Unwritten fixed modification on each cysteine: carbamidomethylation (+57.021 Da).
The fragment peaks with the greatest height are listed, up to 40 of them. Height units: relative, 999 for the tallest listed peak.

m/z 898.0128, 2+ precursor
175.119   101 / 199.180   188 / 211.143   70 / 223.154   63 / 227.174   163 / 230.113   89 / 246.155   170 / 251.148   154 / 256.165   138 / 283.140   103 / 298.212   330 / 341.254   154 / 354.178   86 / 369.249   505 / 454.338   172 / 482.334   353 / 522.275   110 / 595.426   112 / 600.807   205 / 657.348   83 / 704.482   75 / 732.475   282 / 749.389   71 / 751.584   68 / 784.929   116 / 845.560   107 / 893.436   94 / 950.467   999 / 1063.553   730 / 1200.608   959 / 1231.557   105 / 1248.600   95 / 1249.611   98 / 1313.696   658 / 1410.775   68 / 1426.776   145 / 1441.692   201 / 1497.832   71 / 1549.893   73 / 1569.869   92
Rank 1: LLAAILHLGNLQYEAR
Assignment confidence: high
PTMs: none
Elemental formula: C82H135N23O22
Calculated monoisotopic mass: 1794.0152 Da
Mass error: -2.3 ppm
Intensity explained: 82%
Bond coverage: 10 of 15
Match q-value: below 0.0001
Source protein: Unconventional myosin-VIIa (MYO7A, Q13402)
Residues: 321-336
Protein's organism: Homo sapiens
Fragment assignments: 950.467 -> y8, 1200.608 -> y10, 1063.553 -> y9, 1313.696 -> y11, 369.249 -> b4, 482.334 -> b5, 298.212 -> b3, 732.475 -> b7, 600.807 -> y10^2, 199.180 -> a2, 454.338 -> a5, 246.155 -> y2, 227.174 -> b2, 341.254 -> a4, 251.148 -> LH internal, 1426.776 -> y12, 256.165 -> LAA internal, 784.929 -> y14^2, 845.560 -> b8, 175.119 -> y1, 893.436 -> y7, 657.348 -> y11^2, 704.482 -> a7, 223.154 -> LH-CO internal

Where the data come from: Sample source (organism): Homo sapiens. Experimental condition: material: retinal pigment epithelium, organelle-enriched fraction; clinical group: early AMD (Minnesota Grading System stage 2). The digesting enzyme was trypsin. Instrument of acquisition: Orbitrap Fusion Lumos.